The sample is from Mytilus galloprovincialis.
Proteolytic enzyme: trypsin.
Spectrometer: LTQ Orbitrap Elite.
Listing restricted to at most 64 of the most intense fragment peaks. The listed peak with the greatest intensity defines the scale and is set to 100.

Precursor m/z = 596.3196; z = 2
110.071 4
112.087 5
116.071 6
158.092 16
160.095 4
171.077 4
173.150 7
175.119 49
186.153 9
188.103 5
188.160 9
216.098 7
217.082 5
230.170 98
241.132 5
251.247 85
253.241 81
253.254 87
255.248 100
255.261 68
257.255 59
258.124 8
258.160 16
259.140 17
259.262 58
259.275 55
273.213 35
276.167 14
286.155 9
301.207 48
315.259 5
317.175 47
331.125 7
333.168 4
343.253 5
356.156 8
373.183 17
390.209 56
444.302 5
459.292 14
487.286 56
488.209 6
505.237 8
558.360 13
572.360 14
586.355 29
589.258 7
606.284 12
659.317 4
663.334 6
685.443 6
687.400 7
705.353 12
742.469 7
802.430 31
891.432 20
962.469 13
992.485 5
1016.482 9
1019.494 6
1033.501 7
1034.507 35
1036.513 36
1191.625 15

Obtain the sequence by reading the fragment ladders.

Precursor m/z 596.3196, charge 2+, neutral mass 1190.625 Da.

The y-ion series, read from the C-terminus, with a start of 19.018 (water plus a proton):
y1 175.119: +156.101 = R
y2 276.167: +101.048 = T
y3 390.209: +114.042 = N
y4 505.237: +115.028 = D
y5 606.284: +101.047 = T
y6 705.353: +99.069 = V
y7 891.432: +186.079 = W
Last y ion to whole peptide (MH+): 300.20 = A with the terminal +229.16

Start at 1.007 (a proton) and follow the b series from the N-terminus:
b1 301.207: +300.200 = A with the terminal +229.16
b2 487.286: +186.079 = W
b3 586.355: +99.069 = V
b4 687.400: +101.045 = T
b5 802.430: +115.030 = D
Step from the final b ion to the whole peptide (MH+ - H2O): 371.19 = residues not identified by this step

Sequence matched: (tmt)-AWVTDNTR (theoretical mass 1190.625 Da).

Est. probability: 0.99
Annotation:
- 112.087: imm. R-NH3
- 158.092: y1-NH3
- 175.119: y1
- 230.170: intact tag
- 259.140: y2-NH3
- 273.213: a1
- 276.167: y2
- 301.207: b1
- 331.125: TDN internal
- 373.183: y3-NH3
- 390.209: y3
- 459.292: a2
- 487.286: b2
- 488.209: y4-NH3
- 505.237: y4
- 558.360: a3
- 586.355: b3
- 589.258: y5-NH3
- 606.284: y5
- 687.400: b4
- 705.353: y6
- 802.430: b5
- 891.432: y7
- 1191.625: p